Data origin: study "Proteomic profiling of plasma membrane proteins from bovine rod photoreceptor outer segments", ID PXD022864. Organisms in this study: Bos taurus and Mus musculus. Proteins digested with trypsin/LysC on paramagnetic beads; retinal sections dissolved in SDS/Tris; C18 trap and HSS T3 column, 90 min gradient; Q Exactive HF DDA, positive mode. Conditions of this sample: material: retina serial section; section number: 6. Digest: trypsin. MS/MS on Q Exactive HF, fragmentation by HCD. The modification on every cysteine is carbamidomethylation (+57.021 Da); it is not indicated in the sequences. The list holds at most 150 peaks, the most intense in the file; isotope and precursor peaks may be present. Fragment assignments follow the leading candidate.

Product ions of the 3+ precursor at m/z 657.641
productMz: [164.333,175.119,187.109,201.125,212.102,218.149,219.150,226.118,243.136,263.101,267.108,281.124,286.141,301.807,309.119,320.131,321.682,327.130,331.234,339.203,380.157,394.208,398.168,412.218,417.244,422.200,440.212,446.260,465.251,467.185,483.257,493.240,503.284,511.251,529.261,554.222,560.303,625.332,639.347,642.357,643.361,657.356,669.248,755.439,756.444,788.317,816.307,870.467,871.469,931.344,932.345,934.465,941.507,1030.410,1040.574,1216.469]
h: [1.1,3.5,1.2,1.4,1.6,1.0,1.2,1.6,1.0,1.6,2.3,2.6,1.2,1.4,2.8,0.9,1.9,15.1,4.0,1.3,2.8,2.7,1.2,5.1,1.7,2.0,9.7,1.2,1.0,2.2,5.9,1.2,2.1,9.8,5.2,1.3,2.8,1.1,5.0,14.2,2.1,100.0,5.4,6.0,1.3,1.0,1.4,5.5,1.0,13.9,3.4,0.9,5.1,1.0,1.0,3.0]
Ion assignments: 175.119 is y(1) +R | 417.244 is y(3) +LE | 642.357 is y(5) +PQ | 321.682 is y(5)^2 | 755.439 is y(6) +L | 870.467 is y(7) +D | 941.507 is y(8) +A | 1040.574 is y(9) +V | 267.108 is b(2) +HE | 467.185 is b(4) +AE | 554.222 is b(5) +S | 669.248 is b(6) +D | 816.307 is b(7) +F | 931.344 is b(8) +D | 1030.410 is b(9) +V | 1216.469 is b(11) +AD | 625.332 is y(5)-NH3 | 320.131 is b(3)-H2O | 788.317 is a(7) | 226.118 is int(PQ) | 243.136 is int(LE) | 263.101 is int(DF) | 286.141 is int(DVA) | 339.203 is int(LPQ) | 643.361 is y(5) 13C | 756.444 is y(6) 13C | 871.469 is y(7) 13C | 932.345 is b(8) 13C
Putative IDs:
1. HEAESDFDVADLPQLER - 99%
Formula: C84H127N23O32
Calculated mass: 1969.9017 Da
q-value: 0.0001
Species: Mus musculus
Observed mass: 1969.901 Da